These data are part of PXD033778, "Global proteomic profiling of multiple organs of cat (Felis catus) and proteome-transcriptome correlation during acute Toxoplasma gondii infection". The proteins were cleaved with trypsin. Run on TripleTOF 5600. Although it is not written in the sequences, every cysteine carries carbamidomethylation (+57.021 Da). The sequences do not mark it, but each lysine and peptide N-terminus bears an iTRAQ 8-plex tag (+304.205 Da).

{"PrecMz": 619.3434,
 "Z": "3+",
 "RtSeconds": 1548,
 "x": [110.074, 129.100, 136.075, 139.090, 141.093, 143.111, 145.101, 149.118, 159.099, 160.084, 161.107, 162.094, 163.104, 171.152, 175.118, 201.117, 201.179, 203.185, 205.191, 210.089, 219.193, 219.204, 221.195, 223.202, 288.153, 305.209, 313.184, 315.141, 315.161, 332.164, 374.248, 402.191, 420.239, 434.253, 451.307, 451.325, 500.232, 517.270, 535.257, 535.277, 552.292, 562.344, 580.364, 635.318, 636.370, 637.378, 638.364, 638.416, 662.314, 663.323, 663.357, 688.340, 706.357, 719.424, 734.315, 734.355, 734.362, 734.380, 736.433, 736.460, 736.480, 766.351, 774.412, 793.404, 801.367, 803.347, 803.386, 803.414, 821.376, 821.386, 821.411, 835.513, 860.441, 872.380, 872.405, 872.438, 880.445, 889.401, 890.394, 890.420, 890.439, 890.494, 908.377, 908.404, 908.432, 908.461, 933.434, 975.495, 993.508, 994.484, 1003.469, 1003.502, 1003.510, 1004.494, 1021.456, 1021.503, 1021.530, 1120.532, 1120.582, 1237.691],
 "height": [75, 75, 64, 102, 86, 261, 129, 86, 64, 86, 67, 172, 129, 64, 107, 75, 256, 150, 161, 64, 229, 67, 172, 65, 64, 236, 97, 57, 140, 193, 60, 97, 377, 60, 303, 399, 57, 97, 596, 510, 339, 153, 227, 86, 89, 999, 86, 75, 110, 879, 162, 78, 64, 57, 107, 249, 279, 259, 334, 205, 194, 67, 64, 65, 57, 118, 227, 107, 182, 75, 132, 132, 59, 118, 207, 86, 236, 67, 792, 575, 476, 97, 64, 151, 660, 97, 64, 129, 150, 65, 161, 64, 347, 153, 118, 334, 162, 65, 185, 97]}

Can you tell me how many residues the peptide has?
Residue count: 12.

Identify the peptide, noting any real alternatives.
1. DDQASSLVVGEK, 99%

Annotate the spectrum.
- 451.33: y1
- 580.36: y2
- 637.38: y3
- 736.46: y4
- 835.51: y5
- 420.24: b1
- 535.26: b2
- 663.32: b3
- 734.36: b4
- 821.39: b5
- 908.43: b6
- 1021.50: b7
- 1120.58: b8
- 562.34: y2-H2O
- 719.42: y4-NH3
- 803.39: b5-H2O
- 890.42: b6-H2O
- 1003.50: b7-H2O
- 1004.49: b7-NH3
- 635.32: a3
- 993.51: a7
- 288.15: internal SSL

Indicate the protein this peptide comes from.
Rho GTPase activating protein 18 (ARHGAP18, A0ABI7X1V1), residues 366 to 377.